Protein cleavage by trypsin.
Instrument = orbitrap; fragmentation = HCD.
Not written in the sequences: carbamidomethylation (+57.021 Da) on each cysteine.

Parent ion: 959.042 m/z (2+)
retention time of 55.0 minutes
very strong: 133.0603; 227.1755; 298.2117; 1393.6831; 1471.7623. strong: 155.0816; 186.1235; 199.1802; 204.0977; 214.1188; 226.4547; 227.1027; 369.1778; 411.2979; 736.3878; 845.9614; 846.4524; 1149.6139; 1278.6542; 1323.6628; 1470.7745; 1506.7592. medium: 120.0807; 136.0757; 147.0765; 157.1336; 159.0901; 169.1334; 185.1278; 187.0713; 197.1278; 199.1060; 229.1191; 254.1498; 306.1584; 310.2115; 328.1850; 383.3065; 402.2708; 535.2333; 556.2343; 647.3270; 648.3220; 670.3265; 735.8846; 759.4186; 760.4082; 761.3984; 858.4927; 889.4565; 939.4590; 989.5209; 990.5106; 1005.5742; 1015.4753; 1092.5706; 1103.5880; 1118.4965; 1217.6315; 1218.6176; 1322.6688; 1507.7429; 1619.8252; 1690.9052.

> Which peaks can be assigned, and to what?
120.0807 (F immonium), 199.1802 (a(2)), 227.1755 (b(2)), 298.2117 (b(3)), 402.2708 (y(4)), 411.2979 (b(4)), 759.4186 (y(7)), 845.9614 (y(16) 2+), 858.4927 (y(8)), 1005.5742 (y(9)), 1149.6139 (y(11)), 1278.6542 (y(12)), 1393.6831 (y(13)), 1506.7592 (y(14)), 1619.8252 (y(15)), 1690.9052 (y(16))

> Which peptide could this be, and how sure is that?
ILALLDEGSFVELDALAK (confidence 90%)